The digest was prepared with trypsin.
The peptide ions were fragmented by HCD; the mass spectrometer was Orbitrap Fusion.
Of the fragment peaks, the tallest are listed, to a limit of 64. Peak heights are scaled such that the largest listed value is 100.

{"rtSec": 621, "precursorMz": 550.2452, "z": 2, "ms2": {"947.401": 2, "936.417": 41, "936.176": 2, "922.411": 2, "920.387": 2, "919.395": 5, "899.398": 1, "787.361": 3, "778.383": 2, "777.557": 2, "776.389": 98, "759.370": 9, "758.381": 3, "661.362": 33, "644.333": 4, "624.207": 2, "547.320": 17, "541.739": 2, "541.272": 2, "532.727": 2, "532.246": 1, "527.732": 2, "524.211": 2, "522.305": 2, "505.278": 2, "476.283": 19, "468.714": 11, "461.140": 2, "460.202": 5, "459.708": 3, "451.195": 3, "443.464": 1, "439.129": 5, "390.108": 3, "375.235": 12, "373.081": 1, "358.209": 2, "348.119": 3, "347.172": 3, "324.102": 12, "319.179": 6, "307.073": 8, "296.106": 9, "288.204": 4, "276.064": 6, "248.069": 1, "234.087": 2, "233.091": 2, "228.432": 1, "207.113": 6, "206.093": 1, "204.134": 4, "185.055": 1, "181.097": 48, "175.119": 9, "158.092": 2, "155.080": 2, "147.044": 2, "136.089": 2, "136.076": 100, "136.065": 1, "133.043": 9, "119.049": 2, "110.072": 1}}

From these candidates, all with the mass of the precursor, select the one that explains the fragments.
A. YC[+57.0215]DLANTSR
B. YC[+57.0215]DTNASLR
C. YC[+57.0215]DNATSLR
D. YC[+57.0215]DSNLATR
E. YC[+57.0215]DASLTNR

Answer: C
In terms of matched b and y ions, the counts are 7 for A, 9 for B, 12 for C, 7 for D and 7 for E.

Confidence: 0.99
Annotation:
| m/z | ion |
|---|---|
| 133.043 | imm(C(cam)) |
| 136.076 | imm(Y) |
| 158.092 | y_1-NH3 |
| 175.119 | y_1 |
| 248.069 | int. C[+57.0215]D-CO |
| 276.064 | int. C[+57.0215]D |
| 288.204 | y_2 |
| 296.106 | a_2 |
| 324.102 | b_2 |
| 358.209 | y_3-NH3 |
| 375.235 | y_3 |
| 390.108 | int. C[+57.0215]DN |
| 439.129 | b_3 |
| 459.708 | y_8-H2O 2+ |
| 460.202 | y_8-NH3 2+ |
| 468.714 | y_8 2+ |
| 476.283 | y_4 |
| 547.320 | y_5 |
| 624.207 | b_5 |
| 644.333 | y_6-NH3 |
| 661.362 | y_6 |
| 758.381 | y_7-H2O |
| 759.370 | y_7-NH3 |
| 776.389 | y_7 |
| 919.395 | y_8-NH3 |
| 936.417 | y_8 |